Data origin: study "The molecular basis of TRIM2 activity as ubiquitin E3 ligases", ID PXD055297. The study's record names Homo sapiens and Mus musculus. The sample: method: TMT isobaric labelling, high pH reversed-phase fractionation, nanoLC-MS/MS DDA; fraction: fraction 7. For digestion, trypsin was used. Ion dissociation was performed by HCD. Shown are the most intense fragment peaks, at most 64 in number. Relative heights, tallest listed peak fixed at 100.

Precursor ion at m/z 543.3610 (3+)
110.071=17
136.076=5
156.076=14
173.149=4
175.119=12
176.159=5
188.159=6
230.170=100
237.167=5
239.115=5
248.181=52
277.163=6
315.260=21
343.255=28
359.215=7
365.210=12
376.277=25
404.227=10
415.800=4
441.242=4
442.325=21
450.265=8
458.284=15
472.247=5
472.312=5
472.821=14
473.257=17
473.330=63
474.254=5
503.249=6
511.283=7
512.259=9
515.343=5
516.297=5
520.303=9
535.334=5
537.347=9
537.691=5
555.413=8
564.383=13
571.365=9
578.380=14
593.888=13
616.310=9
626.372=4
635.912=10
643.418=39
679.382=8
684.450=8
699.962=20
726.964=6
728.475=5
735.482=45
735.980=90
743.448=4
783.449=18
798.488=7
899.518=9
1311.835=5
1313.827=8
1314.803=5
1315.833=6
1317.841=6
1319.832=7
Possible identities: {"(tmt)-IVIENK(tmt)PK(tmt)": "99%"}
Modifications: a TMT 6/10/11-plex tag on the N-terminus, a TMT 6/10/11-plex tag on K6 and a TMT 6/10/11-plex tag on K8 | Monoisotopic mass: 1627.0641 Da | Bonds covered: 7 of 7 | Species: Mus musculus
Peak identities: {"230.170": "cleaved tag", "237.167": "y2^2+", "315.260": "a1", "343.255": "b1", "376.277": "y1", "415.800": "y3^2+", "442.325": "b2", "472.821": "y4^2+", "473.330": "y2", "537.347": "y5^2+", "537.691": "precursor-NH3^3+", "555.413": "b3", "578.380": "b6^2+", "593.888": "y6^2+", "643.418": "y7^2+", "684.450": "b4", "798.488": "b5"}